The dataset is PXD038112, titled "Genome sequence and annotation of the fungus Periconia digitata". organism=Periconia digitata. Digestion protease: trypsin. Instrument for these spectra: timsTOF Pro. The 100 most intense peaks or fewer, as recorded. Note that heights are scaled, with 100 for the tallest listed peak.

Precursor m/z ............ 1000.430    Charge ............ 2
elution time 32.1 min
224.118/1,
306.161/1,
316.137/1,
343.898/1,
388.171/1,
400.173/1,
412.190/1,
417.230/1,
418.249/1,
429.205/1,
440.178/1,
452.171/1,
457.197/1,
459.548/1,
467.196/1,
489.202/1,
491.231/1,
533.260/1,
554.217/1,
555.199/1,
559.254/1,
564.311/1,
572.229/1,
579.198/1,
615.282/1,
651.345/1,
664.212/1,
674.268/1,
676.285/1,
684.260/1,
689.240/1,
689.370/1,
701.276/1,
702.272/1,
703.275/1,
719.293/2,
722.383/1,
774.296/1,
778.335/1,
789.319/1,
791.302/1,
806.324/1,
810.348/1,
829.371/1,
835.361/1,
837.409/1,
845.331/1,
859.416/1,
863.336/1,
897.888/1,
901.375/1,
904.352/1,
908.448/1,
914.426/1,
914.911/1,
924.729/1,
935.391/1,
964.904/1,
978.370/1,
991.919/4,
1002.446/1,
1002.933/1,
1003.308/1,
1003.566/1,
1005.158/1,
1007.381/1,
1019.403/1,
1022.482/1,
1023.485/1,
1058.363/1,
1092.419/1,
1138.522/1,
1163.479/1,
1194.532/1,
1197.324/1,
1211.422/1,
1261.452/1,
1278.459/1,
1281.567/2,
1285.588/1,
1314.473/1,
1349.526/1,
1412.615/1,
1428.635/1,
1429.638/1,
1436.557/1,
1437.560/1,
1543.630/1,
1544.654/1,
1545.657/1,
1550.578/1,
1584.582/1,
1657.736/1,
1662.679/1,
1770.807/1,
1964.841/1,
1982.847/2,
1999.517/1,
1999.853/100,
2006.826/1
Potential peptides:
1. GDGNIDFSGDNADASFLER	0.90
PTMs: none | Formula: C83H122N24O34 | Monoisotopic mass: 1998.8555 Da | Cleavages seen: 12 of 18 | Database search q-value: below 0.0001 | From protein: Clathrin light chain (PDIGIT_LOCUS14218, A0A9W4XUE6) | Location: 20-38 | Neutral mass: 1998.845 Da | Order not shown by the fragments: G1-G3, N4-I5, F16-R19
Assignments: a(5) 429.205 | b(5)-NH3 440.178 | b(5) 457.197 | b(6)-H2O 554.217 | b(6)-NH3 555.199 | y(4) 564.311 | b(6) 572.229 | y(5) 651.345 | b(7)-H2O 701.276 | b(7)-NH3 702.272 | b(7)-NH3 isotope 703.275 | b(7) 719.293 | y(6) 722.383 | a(8) 778.335 | b(8) 806.324 | a(9) 835.361 | y(7) 837.409 | b(9)-H2O 845.331 | b(9) 863.336 | y(8) 908.448 | b(10) 978.370 | prec-NH3++ 991.919 | y(9) 1022.482 | y(9) isotope 1023.485 | b(11) 1092.419 | y(11) 1194.532 | b(13)-NH3 1261.452 | y(12) 1281.567 | b(14) 1349.526 | y(13) 1428.635 | y(13) isotope 1429.638 | b(15) 1436.557 | b(15) isotope 1437.560 | y(16) 1770.807 | prec 1999.853